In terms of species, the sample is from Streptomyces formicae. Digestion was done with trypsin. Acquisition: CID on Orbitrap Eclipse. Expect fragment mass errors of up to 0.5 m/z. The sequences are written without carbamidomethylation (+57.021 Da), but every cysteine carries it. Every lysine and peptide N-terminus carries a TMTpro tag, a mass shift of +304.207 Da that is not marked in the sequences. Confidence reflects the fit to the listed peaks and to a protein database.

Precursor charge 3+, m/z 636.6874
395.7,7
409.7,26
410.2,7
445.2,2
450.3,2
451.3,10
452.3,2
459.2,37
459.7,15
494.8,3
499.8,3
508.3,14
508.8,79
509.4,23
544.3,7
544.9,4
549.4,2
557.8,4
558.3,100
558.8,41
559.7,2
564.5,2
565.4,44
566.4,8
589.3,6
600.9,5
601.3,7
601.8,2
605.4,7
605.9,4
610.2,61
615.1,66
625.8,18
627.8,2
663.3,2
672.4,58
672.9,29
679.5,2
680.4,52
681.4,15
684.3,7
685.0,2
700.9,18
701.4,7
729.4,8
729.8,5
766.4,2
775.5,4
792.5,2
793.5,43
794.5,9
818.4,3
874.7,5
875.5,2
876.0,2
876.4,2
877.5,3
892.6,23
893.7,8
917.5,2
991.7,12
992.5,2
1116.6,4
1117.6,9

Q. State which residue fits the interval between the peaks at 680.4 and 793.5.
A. Gap of 113.1 observed, consistent with residue mass 113.1 for leucine or isoleucine (L/I).

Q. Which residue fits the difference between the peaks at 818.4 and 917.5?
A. The gap comes to 99.1. The residue that fits is valine (V), residue mass 99.1.

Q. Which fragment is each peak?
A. 451.3 is y1 +K; 508.3 is y2 +G; 565.4 is y3 +G; 680.4 is y4 +D; 793.5 is y5 +I; 892.6 is y6 +V; 991.7 is y7 +V; 566.4 is b2 +TC; 818.4 is b4 +DH; 409.7 is b4^2; 917.5 is b5 +V; 459.2 is b5^2; 508.8 is b6^2 +V; 558.3 is b7^2 +V; 615.1 is b8^2 +I; 700.9 is b10^2 +DG; 729.4 is b11^2 +G; 775.5 is y5-H2O; 499.8 is b6-H2O^2; 452.3 is y1 isotope; 794.5 is y5 isotope; 893.7 is y6 isotope; 992.5 is y7 isotope

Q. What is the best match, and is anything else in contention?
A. TCDHVVVIDGGK
Confidence in the match: 0.99

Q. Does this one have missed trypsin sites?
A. Missed cleavages: none.

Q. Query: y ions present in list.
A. y1, y2, y3, y4, y5, y6 and y7.

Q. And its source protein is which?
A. ABC transporter ATP-binding protein (KY5_3991c, A0A291QBC4), residues 198 to 209.